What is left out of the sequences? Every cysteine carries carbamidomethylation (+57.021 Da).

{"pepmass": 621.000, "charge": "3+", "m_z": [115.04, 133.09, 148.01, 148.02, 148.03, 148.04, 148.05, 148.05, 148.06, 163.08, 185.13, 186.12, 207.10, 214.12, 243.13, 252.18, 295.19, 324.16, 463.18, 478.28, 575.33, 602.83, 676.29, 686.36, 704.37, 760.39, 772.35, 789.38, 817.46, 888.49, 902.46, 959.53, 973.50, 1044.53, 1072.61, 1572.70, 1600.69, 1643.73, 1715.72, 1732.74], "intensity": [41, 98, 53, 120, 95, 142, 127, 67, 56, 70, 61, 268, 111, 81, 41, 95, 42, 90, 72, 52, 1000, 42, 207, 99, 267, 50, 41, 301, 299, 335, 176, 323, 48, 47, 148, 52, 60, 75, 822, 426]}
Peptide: NVFDEAILAALEPPEPK(+8.01) [99%]
PTMs: a heavy SILAC label on K17 | Backbone bonds with an ion: 10 of 16 | Protein: Cell division control protein 42 homolog (CDC42, P60953) | Protein's organism: Homo sapiens | Measured neutral mass: 1859.978 Da | Stretches of unproven order: N1-V2, F3-A6, P14-E15, P16-K17
Fragment annotation: 185.13 = internal AI, 186.12 = a2+, 214.12 = b2+, 243.13 = internal LE, 252.18 = y2+, 324.16 = internal EPP, 463.18 = internal FDEA, 478.28 = y4+, 575.33 = y5+, 676.29 = b6+, 686.36 = y6-H2O+, 704.37 = y6+, 772.35 = b7-NH3+, 789.38 = b7+, 817.46 = y7+, 888.49 = y8+, 902.46 = b8+, 959.53 = y9+, 973.50 = b9+, 1044.53 = b10+, 1072.61 = y10+

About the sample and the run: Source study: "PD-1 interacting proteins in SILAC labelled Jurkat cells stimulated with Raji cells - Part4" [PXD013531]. Species: Homo sapiens. Conditions of this sample: strain: Jurkat T cells with heavy-labelled Raji B cells; material: PD-1-OST affinity-purified complexes from cell lysate; extract: Strep-Tactin affinity purification. The proteins underwent trypsin digestion. Spectra from Orbitrap Fusion Lumos. These are deconvoluted peaks, so an ion of higher charge, the precursor included, can appear at its 1+ m/z.